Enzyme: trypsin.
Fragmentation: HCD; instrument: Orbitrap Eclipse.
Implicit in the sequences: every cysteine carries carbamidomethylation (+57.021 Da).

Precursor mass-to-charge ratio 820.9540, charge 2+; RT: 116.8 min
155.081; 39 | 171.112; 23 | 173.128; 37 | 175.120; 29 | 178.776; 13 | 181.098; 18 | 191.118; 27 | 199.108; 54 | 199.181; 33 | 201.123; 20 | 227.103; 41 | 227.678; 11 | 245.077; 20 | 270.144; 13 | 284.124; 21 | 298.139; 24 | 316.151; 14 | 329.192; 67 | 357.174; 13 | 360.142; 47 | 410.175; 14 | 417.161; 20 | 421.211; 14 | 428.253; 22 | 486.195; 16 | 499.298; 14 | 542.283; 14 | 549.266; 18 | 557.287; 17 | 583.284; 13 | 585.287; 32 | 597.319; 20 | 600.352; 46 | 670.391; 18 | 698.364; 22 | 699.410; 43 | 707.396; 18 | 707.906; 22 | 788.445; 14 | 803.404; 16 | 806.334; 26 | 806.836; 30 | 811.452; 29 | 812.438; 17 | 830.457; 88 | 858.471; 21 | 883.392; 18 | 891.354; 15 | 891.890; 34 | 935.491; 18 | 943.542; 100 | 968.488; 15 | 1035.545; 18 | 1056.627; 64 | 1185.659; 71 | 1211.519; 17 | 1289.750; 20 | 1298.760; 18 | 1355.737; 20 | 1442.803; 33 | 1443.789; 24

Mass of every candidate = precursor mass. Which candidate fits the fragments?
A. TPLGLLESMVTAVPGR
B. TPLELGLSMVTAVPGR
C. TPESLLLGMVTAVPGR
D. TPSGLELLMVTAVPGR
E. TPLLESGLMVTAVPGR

Option: D; peptide: TPSGLELLMVTAVPGR. The b and y ions that match come to 10 for A, 10 for B, 10 for C, 16 for D and 12 for E.

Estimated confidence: 99%
Labelled peaks: 155.08 (int. PG), 171.11 (a2), 173.13 (int. VT-CO), 175.12 (y1), 181.10 (b2-H2O), 199.11 (b2), 201.12 (int. VT), 329.19 (y3), 428.25 (y4), 499.30 (y5), 585.29 (b6), 597.32 (int. PSGLEL), 600.35 (y6), 698.36 (b7), 699.41 (y7), 811.45 (b8), 812.44 (prec-NH3++), 830.46 (y8), 943.54 (y9), 1056.63 (y10), 1185.66 (y11), 1298.76 (y12), 1442.80 (y14)